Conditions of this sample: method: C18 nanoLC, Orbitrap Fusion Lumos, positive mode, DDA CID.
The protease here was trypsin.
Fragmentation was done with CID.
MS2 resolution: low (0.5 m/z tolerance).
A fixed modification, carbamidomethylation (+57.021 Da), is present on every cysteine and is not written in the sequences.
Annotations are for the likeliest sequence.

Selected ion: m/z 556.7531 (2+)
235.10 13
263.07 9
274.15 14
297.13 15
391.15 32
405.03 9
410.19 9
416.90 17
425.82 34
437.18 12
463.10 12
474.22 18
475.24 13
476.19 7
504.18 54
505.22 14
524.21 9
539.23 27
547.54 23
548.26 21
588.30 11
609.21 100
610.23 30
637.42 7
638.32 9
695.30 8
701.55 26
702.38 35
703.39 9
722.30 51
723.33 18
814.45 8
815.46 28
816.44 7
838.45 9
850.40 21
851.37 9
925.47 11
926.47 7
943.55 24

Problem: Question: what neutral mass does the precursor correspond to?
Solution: 1111.492 Da, the result of (m/z minus 1.00728) times 2.

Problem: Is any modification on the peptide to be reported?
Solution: Nope.

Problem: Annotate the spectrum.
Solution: y3 +FDR 437.18, y5 +GD 609.21, y6 +L 722.30, y7 +Q 850.40, y7^2 425.82, b2 +DF 263.07, b3 +Q 391.15, b4 +L 504.18, a2 235.10, b4 iso1 505.22, y5 iso1 610.23, y6 iso1 723.33, y7 iso1 851.37

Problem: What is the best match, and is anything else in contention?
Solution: DFQLGDFDR
Estimated confidence: 98%
Also possible: none close

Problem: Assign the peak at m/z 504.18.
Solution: m/z 504.18 is b4: the first 4 residues (DFQL), charge 1+.

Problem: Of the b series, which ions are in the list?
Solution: b2, b3 and b4.